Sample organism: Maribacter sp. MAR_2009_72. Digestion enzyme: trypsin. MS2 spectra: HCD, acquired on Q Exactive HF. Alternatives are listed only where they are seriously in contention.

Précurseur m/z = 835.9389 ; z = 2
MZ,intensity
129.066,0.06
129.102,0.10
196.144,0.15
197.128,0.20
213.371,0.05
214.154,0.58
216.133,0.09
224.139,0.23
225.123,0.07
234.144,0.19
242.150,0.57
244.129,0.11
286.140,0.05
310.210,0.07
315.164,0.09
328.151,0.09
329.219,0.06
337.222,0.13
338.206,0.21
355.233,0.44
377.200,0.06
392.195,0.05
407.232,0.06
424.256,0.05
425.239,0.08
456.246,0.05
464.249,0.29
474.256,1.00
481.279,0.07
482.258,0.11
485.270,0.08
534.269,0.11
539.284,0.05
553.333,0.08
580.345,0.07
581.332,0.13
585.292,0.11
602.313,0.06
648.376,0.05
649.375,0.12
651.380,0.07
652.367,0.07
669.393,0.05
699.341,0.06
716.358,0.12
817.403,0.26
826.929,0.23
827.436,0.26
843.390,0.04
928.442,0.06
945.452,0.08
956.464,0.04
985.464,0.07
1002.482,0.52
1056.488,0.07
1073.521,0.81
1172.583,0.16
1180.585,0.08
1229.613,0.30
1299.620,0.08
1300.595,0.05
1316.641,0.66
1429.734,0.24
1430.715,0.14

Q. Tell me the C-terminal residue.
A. Lysine, i.e. K.

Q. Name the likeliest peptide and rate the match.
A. QLISGVAGQTNQPE(me)SK
Confidence: 90%

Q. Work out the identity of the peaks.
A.
m/z 129.07: int(AG)
m/z 129.10: y(1)-H2O
m/z 214.15: a(2)
m/z 216.13: y(2)-H2O
m/z 224.14: b(2)-H2O
m/z 225.12: b(2)-NH3
m/z 234.14: y(2)
m/z 242.15: b(2)
m/z 244.13: int(SGV)
m/z 315.16: int(SGVA)
m/z 328.15: int(PE(me)S)
m/z 337.22: b(3)-H2O
m/z 338.21: b(3)-NH3
m/z 355.23: b(3)
m/z 377.20: y(3)
m/z 424.26: b(4)-H2O
m/z 425.24: b(4)-NH3
m/z 456.25: y(4)-H2O
m/z 474.26: y(4)
m/z 481.28: b(5)-H2O
m/z 482.26: b(5)-NH3
m/z 580.35: b(6)-H2O
m/z 581.33: b(6)-NH3
m/z 585.29: y(5)-NH3
m/z 602.31: y(5)
m/z 651.38: b(7)-H2O
m/z 652.37: b(7)-NH3
m/z 669.39: b(7)
m/z 716.36: y(6)
m/z 817.40: y(7)
m/z 826.93: prec-H2O++
m/z 827.44: prec-H2O++ M+1
m/z 928.44: y(8)-NH3
m/z 945.45: y(8)
m/z 985.46: y(9)-NH3
m/z 1002.48: y(9)
m/z 1056.49: y(10)-NH3
m/z 1073.52: y(10)
m/z 1172.58: y(11)
m/z 1180.59: b(12)-NH3
m/z 1229.61: y(12)
m/z 1299.62: y(13)-NH3
m/z 1316.64: y(13)
m/z 1429.73: y(14)

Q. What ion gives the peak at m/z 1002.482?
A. Peak at m/z 1002.482, assigned y(9): the last 9 residues (GQTNQPESK), charge 1+.

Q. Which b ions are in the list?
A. b2, b3 and b7.

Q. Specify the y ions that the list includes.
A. y2, y3, y4, y5, y6, y7, y8, y9, y10, y11, y12, y13 and y14.

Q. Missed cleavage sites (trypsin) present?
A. It has none.